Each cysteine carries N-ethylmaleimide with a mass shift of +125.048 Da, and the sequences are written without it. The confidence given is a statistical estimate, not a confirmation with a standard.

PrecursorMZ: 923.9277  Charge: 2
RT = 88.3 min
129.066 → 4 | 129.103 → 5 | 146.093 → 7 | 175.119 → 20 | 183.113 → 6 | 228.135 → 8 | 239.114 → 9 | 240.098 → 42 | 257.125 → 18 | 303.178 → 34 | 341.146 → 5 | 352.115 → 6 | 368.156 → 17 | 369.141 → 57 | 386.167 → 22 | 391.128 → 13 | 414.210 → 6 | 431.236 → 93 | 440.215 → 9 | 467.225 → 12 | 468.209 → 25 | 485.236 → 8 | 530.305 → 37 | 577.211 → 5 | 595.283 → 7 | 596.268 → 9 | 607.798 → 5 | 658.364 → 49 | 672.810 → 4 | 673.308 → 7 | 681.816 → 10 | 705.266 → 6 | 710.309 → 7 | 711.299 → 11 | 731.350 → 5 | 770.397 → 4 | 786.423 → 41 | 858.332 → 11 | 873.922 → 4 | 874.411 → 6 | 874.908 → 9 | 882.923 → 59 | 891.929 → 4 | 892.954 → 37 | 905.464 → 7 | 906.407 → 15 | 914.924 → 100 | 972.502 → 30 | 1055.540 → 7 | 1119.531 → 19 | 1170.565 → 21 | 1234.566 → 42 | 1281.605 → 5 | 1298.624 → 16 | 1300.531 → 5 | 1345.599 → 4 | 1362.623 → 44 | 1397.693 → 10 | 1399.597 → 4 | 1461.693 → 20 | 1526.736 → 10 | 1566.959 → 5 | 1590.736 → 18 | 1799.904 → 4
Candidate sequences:
1) QQEVQDM(ox)WQQVQQR | high
Modified residues: oxidation on M7; Elemental formula: C76H119N25O27S; Precursor error: -1.1 ppm; Bond coverage: 12 of 13; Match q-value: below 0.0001; Protein: Karst, isoform E (kst, A8JNJ6); Location: 1212-1225; Precursor neutral mass: 1845.841 Da; Order not fixed by the main ion series: none
Labelled peaks: y1 at 175.119 | int VQ at 228.135 | b2-H2O at 239.114 | b2-NH3 at 240.098 | b2 at 257.125 | y2 at 303.178 | b3-H2O at 368.156 | b3-NH3 at 369.141 | b3 at 386.167 | int QDM(ox) at 391.128 | y3-NH3 at 414.210 | y3 at 431.236 | b4-H2O at 467.225 | b4-NH3 at 468.209 | b4 at 485.236 | y4 at 530.305 | int QDM(ox)W at 577.211 | b5-H2O at 595.283 | b5-NH3 at 596.268 | y5 at 658.364 | y10-H2O++ at 672.810 | y10-NH3++ at 673.308 | y10++ at 681.816 | b6-H2O at 710.309 | b6-NH3 at 711.299 | y11++ at 731.350 | y6 at 786.423 | b7-NH3 at 858.332 | prec-CH4SO++ at 891.929 | prec-H2O++ at 914.924 | y7 at 972.502 | y8-CH4SO at 1055.540 | y8 at 1119.531 | y9-CH4SO at 1170.565 | y9 at 1234.566 | y10-CH4SO at 1298.624 | b10-NH3 at 1300.531 | y10-NH3 at 1345.599 | y10 at 1362.623 | y11-CH4SO at 1397.693 | b11-NH3 at 1399.597 | y11 at 1461.693 | y12-CH4SO at 1526.736 | y12 at 1590.736

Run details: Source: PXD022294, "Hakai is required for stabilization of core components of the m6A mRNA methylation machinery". Species sampled: Drosophila melanogaster. Experimental condition: strain: S2R+; material: cells; genotype: control knockdown (lacZ dsRNA). The peptides result from digestion with trypsin. Mass spectrometer: Q Exactive Plus. Fragmentation method: HCD.